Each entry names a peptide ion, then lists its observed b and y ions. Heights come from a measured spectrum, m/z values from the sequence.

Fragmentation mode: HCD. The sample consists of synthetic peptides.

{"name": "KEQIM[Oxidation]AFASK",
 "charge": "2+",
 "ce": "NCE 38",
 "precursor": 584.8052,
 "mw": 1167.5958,
 "mass": [1040.508, 1022.498, 935.466, 911.466, 864.428, 783.407, 717.360, 670.323, 646.323, 523.287, 499.287, 452.250, 386.203, 359.184, 323.665, 305.182, 258.145, 234.145, 147.113],
 "I": [9, 3, 5, 10, 9, 14, 27, 23, 11, 29, 17, 35, 16, 4, 26, 51, 19, 100, 55],
 "annotation": ["y9", "b9", "b8", "y8", "b7", "y7", "b6", "y6", "b5", "y5", "b4", "y4", "b3", "b6++", "b5++", "y3", "b2", "y2", "y1"]}

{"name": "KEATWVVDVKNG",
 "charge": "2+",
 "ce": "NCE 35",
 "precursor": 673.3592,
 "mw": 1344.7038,
 "mass": [1217.616, 1088.573, 1028.541, 1017.536, 929.473, 916.489, 814.446, 730.409, 715.377, 635.843, 631.341, 616.309, 532.273, 430.230, 417.246, 329.182, 318.177, 258.145, 190.082],
 "I": [5, 9, 29, 6, 74, 8, 29, 13, 53, 13, 22, 35, 18, 24, 44, 27, 100, 24, 44],
 "annotation": ["y11", "y10", "b9", "y9", "b8", "y8", "b7", "y7", "b6", "b11++", "y6", "b5", "y5", "b4", "y4", "b3", "y3", "b2", "y2"]}

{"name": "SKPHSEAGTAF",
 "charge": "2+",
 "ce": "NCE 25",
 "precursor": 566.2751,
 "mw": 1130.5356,
 "mass": [966.464, 916.416, 895.427, 794.379, 737.358, 682.304, 666.321, 483.736, 466.230, 450.246, 448.217, 395.193, 338.171, 237.123, 216.134, 166.086],
 "I": [51, 52, 47, 8, 8, 5, 5, 100, 5, 9, 32, 4, 3, 35, 31, 68],
 "annotation": ["b10", "y9", "b9", "b8", "b7", "y7", "b6", "b10++", "y5", "b4", "b9++", "y4", "y3", "y2", "b2", "y1"]}

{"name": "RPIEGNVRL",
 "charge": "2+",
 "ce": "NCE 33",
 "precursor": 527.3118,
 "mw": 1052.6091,
 "mass": [897.515, 800.462, 766.421, 687.378, 667.352, 558.336, 553.309, 496.288, 461.764, 449.261, 367.245, 254.161, 132.102],
 "I": [100, 15, 25, 23, 31, 20, 10, 21, 59, 17, 7, 5, 40],
 "annotation": ["y8", "y7", "b7", "y6", "b6", "y5", "b5", "b4", "b8++", "y8++", "b3", "b2", "y1"]}

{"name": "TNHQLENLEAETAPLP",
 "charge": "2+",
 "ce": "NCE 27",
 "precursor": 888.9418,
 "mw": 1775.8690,
 "mass": [1661.813, 1451.676, 1380.639, 1279.591, 1150.549, 1079.512, 950.469, 837.385, 831.410, 774.868, 726.342, 723.342, 690.823, 640.299, 594.299, 575.778, 540.259, 481.215, 475.738, 397.245, 353.157, 326.207, 229.155, 116.071],
 "I": [9, 92, 27, 41, 35, 55, 37, 14, 5, 17, 15, 19, 18, 23, 16, 16, 12, 14, 5, 17, 3, 100, 13, 32],
 "annotation": ["b15", "b13", "b12", "b11", "b10", "b9", "b8", "b7", "b15++", "b14++", "b13++", "b6", "b12++", "b11++", "b5", "b10++", "b9++", "b4", "b8++", "y4", "b3", "y3", "y2", "y1"]}

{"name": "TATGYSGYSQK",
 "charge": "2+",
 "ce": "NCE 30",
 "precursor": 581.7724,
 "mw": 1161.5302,
 "mass": [1061.490, 990.453, 889.405, 832.384, 669.320, 582.288, 525.267, 495.730, 494.225, 416.695, 362.203, 331.161, 275.171, 274.140, 173.092, 147.113],
 "I": [7, 100, 74, 35, 73, 36, 6, 12, 3, 7, 21, 2, 5, 10, 68, 8],
 "annotation": ["y10", "y9", "y8", "y7", "y6", "y5", "y4", "y9++", "b5", "y7++", "y3", "b4", "y2", "b3", "b2", "y1"]}

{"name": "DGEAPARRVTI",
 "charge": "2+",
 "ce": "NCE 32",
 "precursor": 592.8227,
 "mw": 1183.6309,
 "mass": [812.510, 697.326, 535.309, 527.275, 506.799, 488.319, 476.752, 442.277, 427.217, 406.759, 373.135, 322.714, 302.098, 233.150, 173.056, 132.102],
 "I": [1, 1, 100, 4, 1, 1, 2, 38, 4, 3, 4, 1, 14, 4, 3, 1],
 "annotation": ["y7", "b7", "y10++", "b10++", "y9++", "y4", "b9++", "y8++", "b8++", "y7++", "b4", "y5++", "b3", "y2", "b2", "y1"]}

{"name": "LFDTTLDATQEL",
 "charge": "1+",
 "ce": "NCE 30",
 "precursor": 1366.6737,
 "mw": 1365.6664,
 "mass": [877.430, 806.393, 691.366, 578.282, 490.251, 477.234, 376.187, 261.160, 132.102],
 "I": [43, 96, 33, 93, 23, 67, 100, 39, 23],
 "annotation": ["b8", "b7", "b6", "b5", "y4", "b4", "b3", "b2", "y1"]}

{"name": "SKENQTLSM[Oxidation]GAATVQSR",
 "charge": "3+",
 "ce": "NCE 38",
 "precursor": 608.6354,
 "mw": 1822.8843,
 "mass": [888.442, 789.421, 732.400, 688.326, 661.363, 590.326, 587.278, 512.248, 489.278, 390.210, 262.151, 216.134, 175.119, 173.092],
 "I": [6, 63, 15, 10, 100, 63, 9, 6, 28, 23, 11, 13, 25, 8],
 "annotation": ["b8", "y8", "y7", "b6", "y6", "y5", "b5", "y10++", "y4", "y3", "y2", "b2", "y1", "b3++"]}

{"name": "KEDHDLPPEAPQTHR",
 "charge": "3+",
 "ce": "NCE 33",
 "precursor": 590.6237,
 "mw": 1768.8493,
 "mass": [1132.527, 1061.490, 1032.522, 935.469, 838.417, 835.394, 738.342, 709.374, 638.337, 625.258, 566.767, 541.284, 531.249, 516.765, 510.231, 468.238, 466.727, 418.201, 413.226, 373.172, 369.674, 355.191, 319.672, 313.132, 312.178, 258.145, 175.119],
 "I": [16, 11, 13, 65, 24, 6, 84, 43, 100, 21, 12, 22, 17, 97, 17, 24, 14, 48, 16, 4, 14, 25, 77, 15, 5, 6, 18],
 "annotation": ["b10", "b9", "y9", "y8", "y7", "b7", "b6", "y6", "y5", "b5", "b10++", "y4", "b9++", "y9++", "b4", "y8++", "b8++", "b7++", "y3", "b3", "b6++", "y6++", "y5++", "b5++", "y2", "b2", "y1"]}

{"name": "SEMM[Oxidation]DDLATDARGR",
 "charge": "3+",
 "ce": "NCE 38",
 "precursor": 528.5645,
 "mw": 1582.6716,
 "mass": [684.306, 618.786, 574.306, 545.268, 487.754, 459.279, 430.241, 373.699, 348.122, 338.180, 232.140, 230.143, 217.082, 175.119],
 "I": [5, 32, 6, 83, 77, 26, 100, 21, 3, 6, 6, 79, 59, 42],
 "annotation": ["y12++", "y11++", "y5", "y10++", "y9++", "y4", "y8++", "y7++", "b3", "y6++", "y2", "y4++", "b2", "y1"]}